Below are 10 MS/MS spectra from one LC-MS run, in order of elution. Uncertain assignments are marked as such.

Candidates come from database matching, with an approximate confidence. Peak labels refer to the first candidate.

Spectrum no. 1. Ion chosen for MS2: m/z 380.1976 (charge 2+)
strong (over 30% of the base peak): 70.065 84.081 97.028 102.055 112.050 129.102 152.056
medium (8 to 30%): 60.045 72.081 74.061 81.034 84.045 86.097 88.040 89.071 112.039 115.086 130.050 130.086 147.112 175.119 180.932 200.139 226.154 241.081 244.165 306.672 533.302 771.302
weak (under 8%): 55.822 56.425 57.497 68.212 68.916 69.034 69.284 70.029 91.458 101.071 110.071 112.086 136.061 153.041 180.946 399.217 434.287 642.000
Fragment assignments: no assignments
Plausible peptides: unknown

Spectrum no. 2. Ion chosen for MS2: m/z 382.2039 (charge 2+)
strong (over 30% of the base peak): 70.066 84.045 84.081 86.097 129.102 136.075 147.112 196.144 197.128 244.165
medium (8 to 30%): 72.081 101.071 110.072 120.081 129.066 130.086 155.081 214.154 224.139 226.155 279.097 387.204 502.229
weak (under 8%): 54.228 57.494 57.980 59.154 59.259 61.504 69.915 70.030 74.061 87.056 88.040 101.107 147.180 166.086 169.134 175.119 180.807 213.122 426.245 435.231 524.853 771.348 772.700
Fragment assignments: no assignments
Plausible peptides: no confident match

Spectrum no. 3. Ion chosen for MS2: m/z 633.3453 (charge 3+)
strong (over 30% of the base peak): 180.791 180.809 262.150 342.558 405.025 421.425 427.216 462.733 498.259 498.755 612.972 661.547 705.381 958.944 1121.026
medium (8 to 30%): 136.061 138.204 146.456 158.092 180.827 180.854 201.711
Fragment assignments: 158.09 (y1-NH3), 262.15 (y2), 427.22 (b8++), 462.73 (b9++), 498.26 (b10++), 705.38 (y6)
Plausible peptides: {"SGVRSTHQAAVVSKIDSR": "90%"}

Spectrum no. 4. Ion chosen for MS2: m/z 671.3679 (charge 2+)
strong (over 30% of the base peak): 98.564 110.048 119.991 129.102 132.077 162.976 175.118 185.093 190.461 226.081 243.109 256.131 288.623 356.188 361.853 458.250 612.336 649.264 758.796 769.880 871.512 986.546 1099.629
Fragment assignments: 175.12 (y1), 226.08 (b2-NH3), 243.11 (b2), 356.19 (b3), 612.34 (b5), 986.55 (y8), 1099.63 (y9)
Plausible peptides: {"NQIQKDVQNVR": "80%"}

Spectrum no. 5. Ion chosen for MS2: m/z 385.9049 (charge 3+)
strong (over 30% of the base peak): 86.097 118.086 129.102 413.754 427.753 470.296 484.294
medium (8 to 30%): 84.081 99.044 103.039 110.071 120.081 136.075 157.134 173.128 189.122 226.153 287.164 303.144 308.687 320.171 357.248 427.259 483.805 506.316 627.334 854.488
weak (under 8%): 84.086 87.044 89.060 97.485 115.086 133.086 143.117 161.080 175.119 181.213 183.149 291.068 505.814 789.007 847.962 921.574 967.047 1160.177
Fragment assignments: no assignments
Plausible peptides: not identified

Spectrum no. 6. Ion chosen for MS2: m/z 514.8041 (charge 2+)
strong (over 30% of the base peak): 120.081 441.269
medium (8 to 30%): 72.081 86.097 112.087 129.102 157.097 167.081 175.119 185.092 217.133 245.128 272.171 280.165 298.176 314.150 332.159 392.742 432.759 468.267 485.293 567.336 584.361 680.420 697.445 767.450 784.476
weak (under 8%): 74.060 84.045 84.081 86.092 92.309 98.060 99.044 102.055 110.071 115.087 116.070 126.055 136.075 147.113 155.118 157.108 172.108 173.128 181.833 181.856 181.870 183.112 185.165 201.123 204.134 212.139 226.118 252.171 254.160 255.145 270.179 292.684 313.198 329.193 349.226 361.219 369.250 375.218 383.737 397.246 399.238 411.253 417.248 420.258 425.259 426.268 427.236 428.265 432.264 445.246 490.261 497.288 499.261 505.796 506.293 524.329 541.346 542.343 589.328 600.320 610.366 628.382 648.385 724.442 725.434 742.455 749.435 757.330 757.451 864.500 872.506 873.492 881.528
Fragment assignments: no assignments
Plausible peptides: no confident match

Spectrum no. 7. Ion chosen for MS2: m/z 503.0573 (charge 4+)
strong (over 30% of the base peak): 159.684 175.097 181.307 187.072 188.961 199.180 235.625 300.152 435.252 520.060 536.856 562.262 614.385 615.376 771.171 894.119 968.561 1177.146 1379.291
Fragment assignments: no assignments
Plausible peptides: unassigned

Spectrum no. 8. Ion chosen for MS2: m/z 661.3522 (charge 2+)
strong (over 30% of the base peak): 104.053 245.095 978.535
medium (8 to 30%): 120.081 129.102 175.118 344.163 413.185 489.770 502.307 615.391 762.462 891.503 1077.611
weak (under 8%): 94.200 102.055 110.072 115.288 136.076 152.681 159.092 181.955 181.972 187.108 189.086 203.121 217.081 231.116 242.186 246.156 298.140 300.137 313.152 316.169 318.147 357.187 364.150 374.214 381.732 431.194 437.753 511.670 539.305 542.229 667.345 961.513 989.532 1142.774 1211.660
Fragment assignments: 102.06 (immonium E), 104.05 (immonium M), 120.08 (immonium F), 175.12 (y1), 187.11 (internal VS), 189.09 (internal SE-CO), 203.12 (internal MV-CO), 217.08 (internal SE), 231.12 (internal MV), 242.19 (internal LK), 245.10 (b2), 246.16 (y2), 300.14 (internal MVS-H2O), 316.17 (a3), 318.15 (internal MVS), 344.16 (b3), 357.19 (y3-NH3), 364.15 (internal SEF), 374.21 (y3), 381.73 (y6++), 413.19 (b4-H2O), 431.19 (b4), 489.77 (y8++), 502.31 (y4), 539.31 (y9++), 542.23 (b5-H2O), 615.39 (y5), 762.46 (y6), 891.50 (y7), 961.51 (y8-NH3), 978.54 (y8), 1077.61 (y9)
Plausible peptides: {"(+42.01)-AMVSEFLKQAR": "99%"}

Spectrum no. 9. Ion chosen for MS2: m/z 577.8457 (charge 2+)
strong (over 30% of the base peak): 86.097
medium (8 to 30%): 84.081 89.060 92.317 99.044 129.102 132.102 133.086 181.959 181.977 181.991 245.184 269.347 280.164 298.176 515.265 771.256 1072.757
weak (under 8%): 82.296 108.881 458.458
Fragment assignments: no assignments
Plausible peptides: unidentified

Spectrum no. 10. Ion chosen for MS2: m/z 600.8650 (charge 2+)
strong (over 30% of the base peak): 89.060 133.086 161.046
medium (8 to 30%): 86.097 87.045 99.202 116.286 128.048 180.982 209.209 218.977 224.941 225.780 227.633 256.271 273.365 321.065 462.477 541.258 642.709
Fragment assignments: no assignments
Plausible peptides: no peptide assigned

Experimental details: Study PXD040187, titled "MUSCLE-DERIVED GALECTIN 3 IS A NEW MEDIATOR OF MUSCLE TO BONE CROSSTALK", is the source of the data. The sample was prepared from Mus musculus. Cell proteins acetone-precipitated, dissolved in urea, trypsin-digested, reduced with DTT, alkylated with IAA, C18 cleanup; C18 Hypersil Gold 90 min gradient; Q Exactive DDA top7, CID with ion-trap fragment spectra; spectral counting. Proteins were digested with trypsin. Acquisition instrument: Q Exactive.